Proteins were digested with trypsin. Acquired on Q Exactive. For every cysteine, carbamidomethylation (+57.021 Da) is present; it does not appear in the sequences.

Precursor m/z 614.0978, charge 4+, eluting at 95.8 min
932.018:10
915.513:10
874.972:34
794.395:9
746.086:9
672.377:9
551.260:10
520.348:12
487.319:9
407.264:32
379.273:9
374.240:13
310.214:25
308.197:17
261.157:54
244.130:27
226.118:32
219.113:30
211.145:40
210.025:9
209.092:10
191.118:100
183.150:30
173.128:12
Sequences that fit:
* FAPPLVIKEDELRESIEIINK 90%
Modifications: none | Molecular formula: C112H185N27O34 | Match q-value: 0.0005 | Observed mass: 2452.362 Da
Explained peaks:
191.118  a2
261.157  y2
211.145  int. PL
407.264  int. PPLV
183.150  int. PL-CO
219.113  b2
244.130  y2-NH3
310.214  int. PLV
308.197  int. PPL
374.240  y3
520.348  int. PPLVI
672.377  y11++
487.319  y4